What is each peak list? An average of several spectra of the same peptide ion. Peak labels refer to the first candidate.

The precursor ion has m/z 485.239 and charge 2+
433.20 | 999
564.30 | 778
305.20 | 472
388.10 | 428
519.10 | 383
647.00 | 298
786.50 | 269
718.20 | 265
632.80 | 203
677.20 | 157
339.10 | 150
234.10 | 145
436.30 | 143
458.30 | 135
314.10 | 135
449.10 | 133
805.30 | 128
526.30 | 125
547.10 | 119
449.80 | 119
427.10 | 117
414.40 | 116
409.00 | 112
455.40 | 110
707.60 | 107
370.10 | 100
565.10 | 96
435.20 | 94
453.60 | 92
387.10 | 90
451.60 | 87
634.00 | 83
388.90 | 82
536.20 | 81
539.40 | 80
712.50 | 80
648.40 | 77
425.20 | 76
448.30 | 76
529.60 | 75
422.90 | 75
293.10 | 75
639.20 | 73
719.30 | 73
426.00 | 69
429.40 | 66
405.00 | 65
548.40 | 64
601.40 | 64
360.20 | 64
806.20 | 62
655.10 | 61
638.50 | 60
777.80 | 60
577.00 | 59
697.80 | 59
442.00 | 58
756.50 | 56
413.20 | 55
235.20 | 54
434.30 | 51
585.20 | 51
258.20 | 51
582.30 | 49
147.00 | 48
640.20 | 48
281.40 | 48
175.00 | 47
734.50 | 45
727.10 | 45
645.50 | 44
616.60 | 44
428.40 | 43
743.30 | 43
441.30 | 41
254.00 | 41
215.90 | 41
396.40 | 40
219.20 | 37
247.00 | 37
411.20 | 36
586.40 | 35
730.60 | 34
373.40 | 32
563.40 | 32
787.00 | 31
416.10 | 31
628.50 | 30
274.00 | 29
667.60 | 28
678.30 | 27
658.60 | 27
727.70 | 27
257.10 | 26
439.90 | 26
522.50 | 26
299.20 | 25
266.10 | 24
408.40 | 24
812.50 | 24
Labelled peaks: 147.00 y1, 234.10 y2, 293.10 b2, 305.20 y3, 339.10 y6^2, 388.10 b3-H2O, 433.20 y4, 434.30 y4 M+1, 519.10 b4-H2O, 564.30 y5, 677.20 y6, 678.30 y6 M+1, 718.20 b6-H2O, 805.30 b7-H2O
Candidate: EYIMQASK
Posterior probability: 99%
Modifications: none; Chemical formula: C42H68N10O14S; Intensity explained: 40%; From protein: Eukaryotic translation initiation factor 3 subunit C (nip1, O14164); Taxon: Schizosaccharomyces pombe

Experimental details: The sample analysed here came from Schizosaccharomyces pombe. MS/MS fragmentation: CID. Low-resolution MS/MS; allow 0.5 m/z on fragment masses.